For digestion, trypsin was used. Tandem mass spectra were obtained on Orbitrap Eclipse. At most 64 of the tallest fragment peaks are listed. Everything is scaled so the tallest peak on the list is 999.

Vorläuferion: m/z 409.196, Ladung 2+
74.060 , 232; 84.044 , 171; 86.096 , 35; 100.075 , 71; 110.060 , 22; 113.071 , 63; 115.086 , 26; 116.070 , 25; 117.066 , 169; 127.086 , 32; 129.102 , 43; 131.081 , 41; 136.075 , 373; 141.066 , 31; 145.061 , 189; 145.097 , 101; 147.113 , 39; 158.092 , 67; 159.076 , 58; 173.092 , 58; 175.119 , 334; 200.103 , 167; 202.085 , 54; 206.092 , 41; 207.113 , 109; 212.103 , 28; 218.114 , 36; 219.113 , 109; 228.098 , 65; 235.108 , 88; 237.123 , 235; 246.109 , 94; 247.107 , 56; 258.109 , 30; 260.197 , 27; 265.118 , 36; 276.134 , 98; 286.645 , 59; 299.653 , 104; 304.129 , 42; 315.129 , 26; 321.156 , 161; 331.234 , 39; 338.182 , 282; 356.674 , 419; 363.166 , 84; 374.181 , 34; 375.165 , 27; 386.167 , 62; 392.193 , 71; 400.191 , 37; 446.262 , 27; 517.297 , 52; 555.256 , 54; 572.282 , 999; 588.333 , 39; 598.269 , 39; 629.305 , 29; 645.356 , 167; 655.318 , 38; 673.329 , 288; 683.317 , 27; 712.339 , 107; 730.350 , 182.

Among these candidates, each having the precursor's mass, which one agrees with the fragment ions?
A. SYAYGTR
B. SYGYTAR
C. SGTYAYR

Option C. Looking at matched b and y ions, we get 2 for A, 2 for B and 8 for C.

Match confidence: highly likely
Fragment annotation:
  572.282 y4+
  356.674 y6-H2O++
  136.075 Y immonium
  175.119 y1+
  673.329 y5+
  338.182 y2+
  237.123 internal TY-CO
  74.060 T immonium
  145.061 b2+
  730.350 y6+
  117.066 a2+
  321.156 y2-NH3+
  207.113 internal YA-CO
  712.339 y6-H2O+
  246.109 b3+
  235.108 internal YA
  392.193 y3-NH3+
  158.092 y1-NH3+
  228.098 b3-H2O+
  286.645 y4++
  159.076 internal GT
  247.107 internal TY-H2O
  555.256 y4-NH3+
  131.081 internal GT-CO
  655.318 y5-H2O+
  400.191 prec-H2O++
  265.118 internal TY
  218.114 a3+
  141.066 internal GT-H2O